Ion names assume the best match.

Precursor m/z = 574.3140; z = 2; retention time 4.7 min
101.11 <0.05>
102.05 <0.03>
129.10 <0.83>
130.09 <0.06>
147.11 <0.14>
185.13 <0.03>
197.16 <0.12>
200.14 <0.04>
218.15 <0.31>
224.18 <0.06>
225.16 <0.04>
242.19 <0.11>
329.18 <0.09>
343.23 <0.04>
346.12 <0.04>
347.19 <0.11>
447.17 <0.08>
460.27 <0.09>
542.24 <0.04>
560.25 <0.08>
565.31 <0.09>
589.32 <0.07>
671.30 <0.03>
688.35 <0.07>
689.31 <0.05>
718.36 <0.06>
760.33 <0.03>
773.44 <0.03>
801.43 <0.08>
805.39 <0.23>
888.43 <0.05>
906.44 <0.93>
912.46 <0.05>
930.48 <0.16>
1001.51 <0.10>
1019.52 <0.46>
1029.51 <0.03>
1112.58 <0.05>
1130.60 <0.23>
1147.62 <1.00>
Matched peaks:
ion	m/z
a1+	101.11
imm E	102.05
y1-H2O+	129.10
y1-NH3+	130.09
y1+	147.11
y2-H2O+	200.14
y2+	218.15
b2-H2O+	224.18
b2-NH3+	225.16
b2+	242.19
y3-H2O+	329.18
b3+	343.23
int. SEE	346.12
y3+	347.19
int. TSEE	447.17
y4+	460.27
prec-H2O++	565.31
y5+	589.32
b6+	688.35
y6+	718.36
a7+	773.44
b7+	801.43
y7+	805.39
y8-H2O+	888.43
y8+	906.44
b8-H2O+	912.46
b8+	930.48
b9+	1001.51
y9+	1019.52
prec+	1147.62
Call: KLTSEEIEAK
Assignment confidence: very strong
Could also be: none
Molecular formula: C49H86N12O19
Calculated mass: 1146.6132 Da
Matched intensity: 89%
Bonds covered: 9 of 9
Measured neutral mass: 1146.613 Da

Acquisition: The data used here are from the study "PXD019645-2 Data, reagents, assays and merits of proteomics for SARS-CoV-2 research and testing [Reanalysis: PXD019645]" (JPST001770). Digestion protease: trypsin. Note that the instrument was Orbitrap Fusion Lumos.